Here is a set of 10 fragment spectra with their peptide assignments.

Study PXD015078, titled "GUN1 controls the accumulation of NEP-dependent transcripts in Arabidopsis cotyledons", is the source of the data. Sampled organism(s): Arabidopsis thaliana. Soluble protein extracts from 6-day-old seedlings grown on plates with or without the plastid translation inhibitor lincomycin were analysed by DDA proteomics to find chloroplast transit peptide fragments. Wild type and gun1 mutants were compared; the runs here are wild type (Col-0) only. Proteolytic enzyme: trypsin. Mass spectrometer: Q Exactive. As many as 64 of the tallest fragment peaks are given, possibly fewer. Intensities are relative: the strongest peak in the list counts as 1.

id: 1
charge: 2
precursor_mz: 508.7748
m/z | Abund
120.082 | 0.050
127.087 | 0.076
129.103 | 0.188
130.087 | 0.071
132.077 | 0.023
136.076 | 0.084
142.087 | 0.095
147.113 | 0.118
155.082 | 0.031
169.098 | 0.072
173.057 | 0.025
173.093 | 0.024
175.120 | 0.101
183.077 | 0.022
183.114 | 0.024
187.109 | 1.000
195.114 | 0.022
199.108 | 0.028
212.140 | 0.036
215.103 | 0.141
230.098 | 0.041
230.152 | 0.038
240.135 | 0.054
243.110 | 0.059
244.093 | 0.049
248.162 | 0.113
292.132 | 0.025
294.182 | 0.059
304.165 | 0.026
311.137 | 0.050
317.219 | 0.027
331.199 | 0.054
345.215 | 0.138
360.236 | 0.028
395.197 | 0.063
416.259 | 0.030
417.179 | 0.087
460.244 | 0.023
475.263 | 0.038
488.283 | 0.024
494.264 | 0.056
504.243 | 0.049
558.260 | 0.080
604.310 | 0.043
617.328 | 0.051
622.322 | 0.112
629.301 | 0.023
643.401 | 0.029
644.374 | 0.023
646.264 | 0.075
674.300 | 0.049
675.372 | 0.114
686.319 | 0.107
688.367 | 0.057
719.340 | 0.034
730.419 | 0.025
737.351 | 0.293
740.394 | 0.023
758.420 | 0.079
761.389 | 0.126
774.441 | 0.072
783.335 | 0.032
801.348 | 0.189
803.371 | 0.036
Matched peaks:
m/z 129.103: y1-H2O
m/z 130.087: y1-NH3
m/z 147.113: y1
m/z 243.110: b3
m/z 317.219: y3
m/z 675.372: y6
m/z 774.441: y7
Possible identities: {"GGQVTQEGLK": "very likely, 90%"}
Modified residues: none
Theoretical neutral mass: 1015.5298 Da
Precursor error: +5.1 ppm
Backbone bonds with an ion: 4 of 9
Neutral mass: 1015.535 Da

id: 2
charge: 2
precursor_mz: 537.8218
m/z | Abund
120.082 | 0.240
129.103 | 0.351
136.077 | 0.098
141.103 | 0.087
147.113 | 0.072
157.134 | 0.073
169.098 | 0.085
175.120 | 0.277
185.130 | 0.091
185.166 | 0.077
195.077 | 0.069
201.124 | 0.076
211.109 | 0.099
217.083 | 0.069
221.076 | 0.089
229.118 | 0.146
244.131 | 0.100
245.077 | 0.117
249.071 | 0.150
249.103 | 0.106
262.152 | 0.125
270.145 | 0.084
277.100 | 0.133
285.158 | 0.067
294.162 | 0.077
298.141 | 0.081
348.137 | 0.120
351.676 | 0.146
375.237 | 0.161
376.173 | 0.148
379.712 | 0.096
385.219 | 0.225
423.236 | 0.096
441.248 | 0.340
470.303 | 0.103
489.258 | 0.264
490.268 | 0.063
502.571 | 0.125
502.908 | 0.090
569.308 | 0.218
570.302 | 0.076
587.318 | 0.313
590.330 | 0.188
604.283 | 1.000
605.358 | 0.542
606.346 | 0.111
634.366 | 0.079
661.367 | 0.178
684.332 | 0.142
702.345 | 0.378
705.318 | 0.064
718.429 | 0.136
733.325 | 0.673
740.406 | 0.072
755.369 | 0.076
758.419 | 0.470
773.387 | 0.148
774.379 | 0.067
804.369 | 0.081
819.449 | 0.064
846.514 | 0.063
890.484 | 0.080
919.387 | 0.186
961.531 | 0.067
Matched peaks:
m/z 120.082: immonium F
m/z 175.120: y1
m/z 201.124: a2
m/z 211.109: b2-H2O
m/z 229.118: b2
m/z 470.303: b4
m/z 490.268: y4-H2O
m/z 718.429: y6
m/z 846.514: y7
m/z 961.531: y8
Possible identities: {"IDKLPFSVR": "very likely, 90%"}
Modified residues: none
Theoretical neutral mass: 1073.6233 Da
Precursor error: +5.3 ppm
Backbone bonds with an ion: 5 of 8
Neutral mass: 1073.629 Da

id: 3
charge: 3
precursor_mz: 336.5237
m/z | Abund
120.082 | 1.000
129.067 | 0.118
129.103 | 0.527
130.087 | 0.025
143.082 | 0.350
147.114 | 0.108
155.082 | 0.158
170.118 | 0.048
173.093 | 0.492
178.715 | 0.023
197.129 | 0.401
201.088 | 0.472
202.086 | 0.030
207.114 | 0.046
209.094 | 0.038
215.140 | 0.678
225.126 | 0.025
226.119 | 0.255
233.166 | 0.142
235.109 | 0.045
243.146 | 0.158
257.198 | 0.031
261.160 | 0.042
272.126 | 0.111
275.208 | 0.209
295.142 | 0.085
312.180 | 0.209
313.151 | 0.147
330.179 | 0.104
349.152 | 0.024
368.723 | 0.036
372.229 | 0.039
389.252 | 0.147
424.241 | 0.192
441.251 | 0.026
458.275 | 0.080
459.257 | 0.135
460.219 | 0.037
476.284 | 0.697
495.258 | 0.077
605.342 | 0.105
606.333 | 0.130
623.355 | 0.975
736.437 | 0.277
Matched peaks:
m/z 120.082: immonium F
m/z 129.103: y1-H2O
m/z 130.087: y1-NH3
m/z 143.082: b2
m/z 147.114: y1
m/z 173.093: int(AE-CO)
m/z 201.088: int(AE)
m/z 207.114: int(FS-CO)
m/z 233.166: int(IF-CO)
m/z 235.109: int(FS)
m/z 243.146: int(NK)
m/z 257.198: y2-H2O
m/z 261.160: int(IF)
m/z 272.126: b3
m/z 275.208: y2
m/z 312.180: y5 2+
m/z 330.179: int(SNK)
m/z 349.152: int(FSN)
m/z 368.723: y6 2+
m/z 372.229: y3-NH3
m/z 389.252: y3
m/z 424.241: y7-H2O 2+
m/z 458.275: y4-H2O
m/z 459.257: y4-NH3
m/z 476.284: y4
m/z 605.342: y5-H2O
m/z 606.333: y5-NH3
m/z 623.355: y5
m/z 736.437: y6
Possible identities: {"AAEIFSNKK": "near certain, 99%"}
Modified residues: none
Theoretical neutral mass: 1006.5447 Da
Precursor error: +4.5 ppm
Backbone bonds with an ion: 7 of 8
Neutral mass: 1006.549 Da

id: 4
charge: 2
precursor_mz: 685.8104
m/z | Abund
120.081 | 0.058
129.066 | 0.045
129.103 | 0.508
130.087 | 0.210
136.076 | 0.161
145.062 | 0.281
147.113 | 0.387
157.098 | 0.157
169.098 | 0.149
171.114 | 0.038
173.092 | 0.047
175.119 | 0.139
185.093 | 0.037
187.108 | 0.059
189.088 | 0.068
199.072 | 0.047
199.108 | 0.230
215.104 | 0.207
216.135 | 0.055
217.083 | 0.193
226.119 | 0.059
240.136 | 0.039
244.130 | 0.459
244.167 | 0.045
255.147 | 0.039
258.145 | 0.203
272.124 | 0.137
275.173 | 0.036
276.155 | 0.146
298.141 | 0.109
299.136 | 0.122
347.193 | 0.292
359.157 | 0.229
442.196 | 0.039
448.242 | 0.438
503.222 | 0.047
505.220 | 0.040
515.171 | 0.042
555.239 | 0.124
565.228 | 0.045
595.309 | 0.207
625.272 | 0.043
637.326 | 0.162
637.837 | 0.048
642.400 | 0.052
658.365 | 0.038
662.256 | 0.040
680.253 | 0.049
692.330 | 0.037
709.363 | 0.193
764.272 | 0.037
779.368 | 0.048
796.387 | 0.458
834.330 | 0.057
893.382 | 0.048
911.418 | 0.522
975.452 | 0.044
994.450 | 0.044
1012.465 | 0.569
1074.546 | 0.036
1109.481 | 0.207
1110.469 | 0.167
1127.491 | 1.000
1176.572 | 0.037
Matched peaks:
m/z 120.081: immonium F
m/z 129.103: y1-H2O
m/z 130.087: y1-NH3
m/z 145.062: b2
m/z 147.113: y1
m/z 157.098: int(GV)
m/z 173.092: int(TA)
m/z 187.108: int(VD-CO)
m/z 189.088: int(DT-CO)
m/z 199.072: int(DT-H2O)
m/z 215.104: int(VD)
m/z 216.135: a3
m/z 217.083: int(DT)
m/z 226.119: b3-H2O
m/z 244.130: b3
m/z 258.145: y2-H2O
m/z 272.124: int(GVD)
m/z 276.155: y2
m/z 347.193: y3
m/z 359.157: b4
m/z 442.196: b5-H2O
m/z 448.242: y4
m/z 555.239: y10-H2O 2+
m/z 595.309: y5
m/z 662.256: b7
m/z 692.330: y6-NH3
m/z 709.363: y6
m/z 779.368: y7-NH3
m/z 796.387: y7
m/z 911.418: y8
m/z 994.450: y9-H2O
m/z 1012.465: y9
m/z 1109.481: y10-H2O
m/z 1110.469: y10-NH3
m/z 1127.491: y10
Possible identities: {"SGVDTDSNFTAEK": "near certain, 99%"}
Modified residues: none
Theoretical neutral mass: 1369.5998 Da
Precursor error: +4.7 ppm
Backbone bonds with an ion: 11 of 12
Neutral mass: 1369.606 Da

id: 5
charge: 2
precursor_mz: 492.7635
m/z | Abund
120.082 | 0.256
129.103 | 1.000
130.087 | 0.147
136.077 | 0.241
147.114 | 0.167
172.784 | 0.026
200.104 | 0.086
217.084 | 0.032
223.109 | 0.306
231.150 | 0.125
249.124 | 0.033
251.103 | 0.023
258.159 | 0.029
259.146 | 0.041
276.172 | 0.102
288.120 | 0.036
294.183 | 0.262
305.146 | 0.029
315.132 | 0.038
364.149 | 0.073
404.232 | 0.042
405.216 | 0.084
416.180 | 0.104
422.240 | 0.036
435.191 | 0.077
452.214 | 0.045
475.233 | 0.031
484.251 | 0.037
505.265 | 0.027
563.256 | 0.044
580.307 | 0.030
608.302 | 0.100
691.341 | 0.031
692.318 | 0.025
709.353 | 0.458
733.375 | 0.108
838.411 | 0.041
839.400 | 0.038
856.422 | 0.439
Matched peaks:
m/z 120.082: immonium F
m/z 129.103: y1-H2O
m/z 130.087: y1-NH3
m/z 147.114: y1
m/z 200.104: int(AQ)
m/z 217.084: int(TD)
m/z 249.124: int(FT)
m/z 258.159: b2-H2O
m/z 259.146: b2-NH3
m/z 276.172: b2
m/z 288.120: int(TDA)
m/z 294.183: y2
m/z 315.132: int(DAQ)
m/z 364.149: int(FTD)
m/z 404.232: y3-H2O
m/z 405.216: y3-NH3
m/z 416.180: int(TDAQ)
m/z 422.240: y3
m/z 435.191: int(FTDA)
m/z 484.251: p-NH3 2+
m/z 608.302: y5
m/z 691.341: b6
m/z 692.318: y6-NH3
m/z 709.353: y6
m/z 838.411: b7
m/z 839.400: y7-NH3
m/z 856.422: y7
Possible identities: {"KFTDAQFK": "near certain, 99%"}
Modified residues: none
Theoretical neutral mass: 983.5076 Da
Precursor error: +4.9 ppm
Backbone bonds with an ion: 6 of 7
Neutral mass: 983.512 Da

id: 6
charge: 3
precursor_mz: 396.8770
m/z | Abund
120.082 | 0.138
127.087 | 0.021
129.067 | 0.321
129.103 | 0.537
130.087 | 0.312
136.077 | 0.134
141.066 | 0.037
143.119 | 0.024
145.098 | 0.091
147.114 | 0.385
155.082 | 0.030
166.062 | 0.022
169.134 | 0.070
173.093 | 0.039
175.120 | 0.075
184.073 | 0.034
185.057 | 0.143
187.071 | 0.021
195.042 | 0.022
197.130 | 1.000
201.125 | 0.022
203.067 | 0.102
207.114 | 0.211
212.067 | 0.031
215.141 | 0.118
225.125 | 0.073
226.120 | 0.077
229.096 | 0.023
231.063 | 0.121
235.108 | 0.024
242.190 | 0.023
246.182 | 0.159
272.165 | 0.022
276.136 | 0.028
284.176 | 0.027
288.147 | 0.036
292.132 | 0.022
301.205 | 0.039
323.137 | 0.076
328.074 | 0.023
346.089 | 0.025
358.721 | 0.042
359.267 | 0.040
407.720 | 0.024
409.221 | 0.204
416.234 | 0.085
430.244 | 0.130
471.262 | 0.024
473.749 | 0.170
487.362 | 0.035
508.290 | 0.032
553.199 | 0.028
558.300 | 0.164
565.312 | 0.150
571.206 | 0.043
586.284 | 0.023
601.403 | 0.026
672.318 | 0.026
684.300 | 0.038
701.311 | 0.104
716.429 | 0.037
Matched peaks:
m/z 129.103: y1-H2O
m/z 130.087: y1-NH3
m/z 147.114: y1
m/z 215.141: a2
m/z 225.125: b2-H2O
m/z 246.182: y2
m/z 301.205: y5 2+
m/z 346.089: int(DDD)
m/z 358.721: y6 2+
m/z 359.267: y3
m/z 407.720: y7-NH3 2+
m/z 416.234: y7 2+
m/z 473.749: y8 2+
m/z 487.362: y4
m/z 601.403: y5
m/z 716.429: y6
Possible identities: {"EIDDDNKIVK": "near certain, 99%"}
Modified residues: none
Theoretical neutral mass: 1187.6034 Da
Precursor error: +4.9 ppm
Backbone bonds with an ion: 8 of 9
Neutral mass: 1187.609 Da

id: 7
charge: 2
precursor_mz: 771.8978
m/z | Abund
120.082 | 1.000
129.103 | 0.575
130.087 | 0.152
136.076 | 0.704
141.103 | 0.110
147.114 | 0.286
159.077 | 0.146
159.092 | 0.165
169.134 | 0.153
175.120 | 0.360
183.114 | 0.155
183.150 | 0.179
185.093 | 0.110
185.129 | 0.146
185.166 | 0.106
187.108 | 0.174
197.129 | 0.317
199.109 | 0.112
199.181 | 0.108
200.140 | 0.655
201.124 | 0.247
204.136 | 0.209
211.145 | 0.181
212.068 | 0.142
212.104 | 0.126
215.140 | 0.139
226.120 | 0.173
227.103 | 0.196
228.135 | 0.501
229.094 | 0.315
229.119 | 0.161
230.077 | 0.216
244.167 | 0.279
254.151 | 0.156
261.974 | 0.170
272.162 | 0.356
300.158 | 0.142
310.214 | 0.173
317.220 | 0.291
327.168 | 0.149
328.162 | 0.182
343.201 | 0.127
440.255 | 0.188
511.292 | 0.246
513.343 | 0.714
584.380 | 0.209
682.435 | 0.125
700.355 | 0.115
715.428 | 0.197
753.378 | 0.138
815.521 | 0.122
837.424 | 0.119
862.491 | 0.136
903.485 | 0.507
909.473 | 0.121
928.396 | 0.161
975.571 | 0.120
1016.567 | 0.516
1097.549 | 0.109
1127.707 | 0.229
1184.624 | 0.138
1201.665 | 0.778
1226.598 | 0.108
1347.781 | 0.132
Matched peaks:
m/z 120.082: immonium F
m/z 129.103: y1-H2O
m/z 130.087: y1-NH3
m/z 147.114: y1
m/z 187.108: y2-NH3
m/z 204.136: y2
m/z 212.068: b2-NH3
m/z 229.094: b2
m/z 317.220: y3
m/z 328.162: b3
m/z 1226.598: b10
Possible identities: {"NNVAFLC(+57.02)LFM(+15.99)LGK": "very likely, 90%"}
Modified residues: carbamidomethylation on C7 and oxidation on M10
Theoretical neutral mass: 1541.7734 Da
Precursor error: +4.9 ppm
Backbone bonds with an ion: 5 of 12
Neutral mass: 1541.781 Da

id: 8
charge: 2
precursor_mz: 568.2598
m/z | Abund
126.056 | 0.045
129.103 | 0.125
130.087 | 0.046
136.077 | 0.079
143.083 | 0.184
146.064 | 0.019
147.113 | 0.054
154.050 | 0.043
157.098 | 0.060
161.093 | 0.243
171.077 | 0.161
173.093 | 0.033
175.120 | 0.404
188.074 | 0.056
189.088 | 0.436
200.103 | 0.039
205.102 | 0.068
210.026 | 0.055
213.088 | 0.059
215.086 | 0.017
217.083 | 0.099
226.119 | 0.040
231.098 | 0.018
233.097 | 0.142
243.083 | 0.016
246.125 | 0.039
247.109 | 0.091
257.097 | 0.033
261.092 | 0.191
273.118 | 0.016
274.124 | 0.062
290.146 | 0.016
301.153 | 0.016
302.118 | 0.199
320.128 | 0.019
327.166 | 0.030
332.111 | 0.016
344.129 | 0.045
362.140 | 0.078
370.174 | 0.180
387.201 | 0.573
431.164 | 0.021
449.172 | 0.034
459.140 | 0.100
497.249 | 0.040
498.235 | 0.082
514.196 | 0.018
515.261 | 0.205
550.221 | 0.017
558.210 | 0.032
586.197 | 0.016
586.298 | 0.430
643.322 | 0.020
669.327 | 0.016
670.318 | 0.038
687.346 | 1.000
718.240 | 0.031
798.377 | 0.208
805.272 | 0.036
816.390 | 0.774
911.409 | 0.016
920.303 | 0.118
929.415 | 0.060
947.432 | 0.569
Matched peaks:
m/z 161.093: a2
m/z 171.077: b2-H2O
m/z 173.093: int(TA)
m/z 175.120: y1
m/z 189.088: b2
m/z 200.103: int(AQ)
m/z 205.102: int(TM-CO)
m/z 213.088: int(PD)
m/z 215.086: int(TM-H2O)
m/z 226.119: int(QP)
m/z 231.098: int(ET)
m/z 233.097: int(TM)
m/z 243.083: int(ME-H2O)
m/z 261.092: int(ME)
m/z 273.118: y2-NH3
m/z 290.146: y2
m/z 301.153: int(TAQ)
m/z 302.118: b3-H2O
m/z 320.128: b3
m/z 344.129: int(TME-H2O)
m/z 362.140: int(TME)
m/z 370.174: y3-NH3
m/z 387.201: y3
m/z 431.164: b4-H2O
m/z 449.172: b4
m/z 497.249: y4-H2O
m/z 498.235: y4-NH3
m/z 515.261: y4
m/z 550.221: b5
m/z 586.298: y5
m/z 670.318: y6-NH3
m/z 687.346: y6
m/z 798.377: y7-H2O
m/z 816.390: y7
m/z 929.415: y8-H2O
m/z 947.432: y8
Possible identities: {"STMETAQPDR": "near certain, 99%"}
Modified residues: none
Theoretical neutral mass: 1134.4975 Da
Precursor error: +6.6 ppm
Backbone bonds with an ion: 8 of 9
Neutral mass: 1134.505 Da

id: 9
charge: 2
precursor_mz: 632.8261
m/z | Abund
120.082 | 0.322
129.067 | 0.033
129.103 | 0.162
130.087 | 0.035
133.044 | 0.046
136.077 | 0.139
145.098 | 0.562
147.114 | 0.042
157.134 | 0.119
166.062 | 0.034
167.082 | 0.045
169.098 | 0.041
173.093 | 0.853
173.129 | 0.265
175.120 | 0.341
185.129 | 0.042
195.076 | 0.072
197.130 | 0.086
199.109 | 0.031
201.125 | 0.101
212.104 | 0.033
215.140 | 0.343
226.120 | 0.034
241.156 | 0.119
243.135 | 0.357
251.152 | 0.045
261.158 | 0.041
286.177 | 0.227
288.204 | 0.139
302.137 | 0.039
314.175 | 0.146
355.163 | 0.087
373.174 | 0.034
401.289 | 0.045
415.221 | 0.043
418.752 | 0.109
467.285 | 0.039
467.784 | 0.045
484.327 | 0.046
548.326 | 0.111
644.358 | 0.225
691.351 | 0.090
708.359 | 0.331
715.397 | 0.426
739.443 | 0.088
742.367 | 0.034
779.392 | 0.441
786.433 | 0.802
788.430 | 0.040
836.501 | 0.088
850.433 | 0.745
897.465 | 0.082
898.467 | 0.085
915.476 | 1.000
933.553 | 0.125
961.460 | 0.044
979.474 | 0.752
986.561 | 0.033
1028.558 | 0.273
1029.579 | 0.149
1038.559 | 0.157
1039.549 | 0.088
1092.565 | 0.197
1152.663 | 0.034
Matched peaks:
m/z 133.044: immonium C(cam)
m/z 145.098: a2
m/z 157.134: int(AI-CO)
m/z 173.093: b2
m/z 175.120: y1
m/z 185.129: int(AI)
m/z 215.140: int(IE-CO)
m/z 243.135: int(IE)
m/z 286.177: b3
m/z 288.204: y2
m/z 314.175: int(AIE)
m/z 401.289: y3
m/z 415.221: b4
m/z 484.327: y4-CH4SO
m/z 548.326: y4
m/z 644.358: y5-CH4SO
m/z 708.359: y5
m/z 715.397: y6-CH4SO
m/z 779.392: y6
m/z 786.433: y7-CH4SO
m/z 850.433: y7
m/z 915.476: y8-CH4SO
m/z 961.460: y8-H2O
m/z 979.474: y8
m/z 1028.558: y9-CH4SO
m/z 1092.565: y9
Possible identities: {"TAIEAAC(+57.02)M(+15.99)LLR": "near certain, 99%"}
Modified residues: carbamidomethylation on C7 and oxidation on M8
Theoretical neutral mass: 1263.6315 Da
Precursor error: +4.8 ppm
Backbone bonds with an ion: 9 of 10
Neutral mass: 1263.638 Da

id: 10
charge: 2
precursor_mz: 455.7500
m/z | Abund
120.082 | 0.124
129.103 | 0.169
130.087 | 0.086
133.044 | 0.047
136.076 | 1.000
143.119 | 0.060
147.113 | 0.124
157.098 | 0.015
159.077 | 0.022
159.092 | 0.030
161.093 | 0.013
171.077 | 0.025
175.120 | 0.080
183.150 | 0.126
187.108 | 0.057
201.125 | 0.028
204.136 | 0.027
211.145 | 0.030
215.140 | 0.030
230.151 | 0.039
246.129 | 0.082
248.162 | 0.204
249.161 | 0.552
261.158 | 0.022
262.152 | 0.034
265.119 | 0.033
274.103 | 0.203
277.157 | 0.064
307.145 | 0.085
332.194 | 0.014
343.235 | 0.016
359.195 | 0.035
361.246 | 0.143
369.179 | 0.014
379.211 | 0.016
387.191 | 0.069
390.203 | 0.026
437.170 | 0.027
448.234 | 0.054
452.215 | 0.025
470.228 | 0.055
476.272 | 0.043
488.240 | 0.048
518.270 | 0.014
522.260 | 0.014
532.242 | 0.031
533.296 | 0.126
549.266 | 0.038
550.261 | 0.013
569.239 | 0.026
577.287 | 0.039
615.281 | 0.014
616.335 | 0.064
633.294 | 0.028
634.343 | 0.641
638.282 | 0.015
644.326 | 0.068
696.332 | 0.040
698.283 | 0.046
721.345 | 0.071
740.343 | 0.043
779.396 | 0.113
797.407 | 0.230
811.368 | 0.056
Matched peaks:
m/z 129.103: y1-H2O
m/z 130.087: y1-NH3
m/z 136.076: immonium Y
m/z 147.113: y1
m/z 159.077: int(TG)
m/z 215.140: int(LT)
m/z 230.151: y2-H2O
m/z 248.162: y2
m/z 249.161: a2
m/z 265.119: int(YT)
m/z 274.103: int(TGD)
m/z 277.157: b2
m/z 343.235: y3-H2O
m/z 361.246: y3
m/z 387.191: int(TGDL)
m/z 390.203: y7-H2O 2+
m/z 437.170: int(YTGD)
m/z 476.272: y4
m/z 522.260: a5
m/z 532.242: b5-H2O
m/z 533.296: y5
m/z 550.261: b5
m/z 616.335: y6-H2O
m/z 634.343: y6
m/z 779.396: y7-H2O
m/z 797.407: y7
Possible identities: {"LYTGDLTK": "near certain, 99%"}
Modified residues: none
Theoretical neutral mass: 909.4807 Da
Precursor error: +5.2 ppm
Backbone bonds with an ion: 7 of 7
Neutral mass: 909.485 Da